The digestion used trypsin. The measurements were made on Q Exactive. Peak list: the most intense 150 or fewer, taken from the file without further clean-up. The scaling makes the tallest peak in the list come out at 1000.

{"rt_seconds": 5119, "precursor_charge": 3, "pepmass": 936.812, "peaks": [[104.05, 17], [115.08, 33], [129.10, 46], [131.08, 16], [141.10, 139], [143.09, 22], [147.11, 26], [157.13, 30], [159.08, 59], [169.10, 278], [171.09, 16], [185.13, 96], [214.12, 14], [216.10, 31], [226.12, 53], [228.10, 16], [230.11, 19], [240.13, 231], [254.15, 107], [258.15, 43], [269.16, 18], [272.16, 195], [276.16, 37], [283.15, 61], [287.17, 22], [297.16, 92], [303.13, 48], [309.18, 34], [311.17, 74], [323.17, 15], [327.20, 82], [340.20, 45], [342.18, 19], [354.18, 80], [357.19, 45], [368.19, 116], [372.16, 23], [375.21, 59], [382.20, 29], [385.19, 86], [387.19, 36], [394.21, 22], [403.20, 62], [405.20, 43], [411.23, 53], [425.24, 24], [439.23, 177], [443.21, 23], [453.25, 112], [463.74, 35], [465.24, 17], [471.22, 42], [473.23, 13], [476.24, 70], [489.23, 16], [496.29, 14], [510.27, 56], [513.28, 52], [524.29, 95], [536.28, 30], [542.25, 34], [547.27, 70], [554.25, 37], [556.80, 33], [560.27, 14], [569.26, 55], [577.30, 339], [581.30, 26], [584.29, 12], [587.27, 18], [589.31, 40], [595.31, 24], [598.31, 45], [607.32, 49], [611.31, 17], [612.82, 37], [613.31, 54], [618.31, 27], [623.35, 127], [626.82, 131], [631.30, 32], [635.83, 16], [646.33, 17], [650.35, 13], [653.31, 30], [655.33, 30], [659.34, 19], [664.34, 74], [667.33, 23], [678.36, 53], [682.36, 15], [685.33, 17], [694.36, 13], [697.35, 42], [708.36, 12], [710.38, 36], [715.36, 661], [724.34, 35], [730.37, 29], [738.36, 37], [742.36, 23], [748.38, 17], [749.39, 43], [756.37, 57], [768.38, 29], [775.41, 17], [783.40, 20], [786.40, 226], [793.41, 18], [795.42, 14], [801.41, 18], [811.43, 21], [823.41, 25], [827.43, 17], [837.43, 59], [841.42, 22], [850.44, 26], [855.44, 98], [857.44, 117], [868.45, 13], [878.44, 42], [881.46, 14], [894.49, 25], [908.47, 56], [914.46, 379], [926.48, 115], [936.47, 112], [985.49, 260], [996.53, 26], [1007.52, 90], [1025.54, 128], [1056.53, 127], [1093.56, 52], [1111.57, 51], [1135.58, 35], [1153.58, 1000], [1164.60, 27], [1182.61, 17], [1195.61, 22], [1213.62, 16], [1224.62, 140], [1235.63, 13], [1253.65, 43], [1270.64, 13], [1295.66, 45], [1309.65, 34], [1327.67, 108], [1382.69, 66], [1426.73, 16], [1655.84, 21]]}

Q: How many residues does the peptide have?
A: Residues: 33.

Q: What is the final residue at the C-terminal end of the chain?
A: K = lysine.

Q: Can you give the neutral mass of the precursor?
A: It comes to 2807.414 Da, via (m/z − 1.00728) × 3.

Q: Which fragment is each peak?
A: 104.05 -> Imm-M | 131.08 -> int(AS-28) | 141.10 -> int(PA-28) | 147.11 -> y1 | 159.08 -> int(AS) | 169.10 -> int(PA) | 214.12 -> int(GGV) | 216.10 -> int(TGG) | 226.12 -> int(PAG) | 230.11 -> int(SAA) | 240.13 -> int(AAP) | 254.15 -> b3-18 | 258.15 -> y2-18 | 272.16 -> b3 | 276.16 -> y2 | 297.16 -> int(PAAG) | 303.13 -> int(STGG) | 311.17 -> int(AAPA) | 354.18 -> int(PAGGA) | 368.19 -> int(PAAGA) | 385.19 -> b4-18 | 387.19 -> y3-18 | 403.20 -> b4 | 405.20 -> y3 | 439.23 -> int(PAAGAA) | 453.25 -> int(PAGGAV) | 476.24 -> y4 | 547.27 -> y5 | 569.26 -> int(PAAAEE) | 577.30 -> y13^2 | 612.82 -> y14^2 | 618.31 -> y6 | 667.33 -> b8-18 | 685.33 -> b8 | 697.35 -> y7-18 | 715.36 -> y7 | 738.36 -> b9-18 | 756.37 -> b9 | 786.40 -> y8 | 837.43 -> b10-18 | 855.44 -> b10 | 857.44 -> y9 | 908.47 -> b11-18 | 914.46 -> y10 | 926.48 -> b11 | 985.49 -> y11 | 1025.54 -> b12 | 1056.53 -> y12 | 1135.58 -> y13-18 | 1153.58 -> y13 | 1195.61 -> b14-18 | 1213.62 -> b14 | 1224.62 -> y14 | 1270.64 -> b15 | 1295.66 -> y15 | 1309.65 -> b16-18 | 1327.67 -> b16 | 1382.69 -> y16 | 1426.73 -> b17 | 1655.84 -> b20

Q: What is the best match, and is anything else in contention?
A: LASMPAGGAVAVSTGGVSAAPAAGAAPAAAEEK (0.99)

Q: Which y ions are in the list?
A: y1, y2, y3, y4, y5, y6, y7, y8, y9, y10, y11, y12, y13, y14, y15 and y16.

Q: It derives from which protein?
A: Large ribosomal subunit protein P2 (RPLP2, A0A1D5PMT8), residues 62 to 94.

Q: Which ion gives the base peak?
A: The peak at m/z 1153.58 is y13: the last 13 residues (PAAGAAPAAAEEK), charge 1+.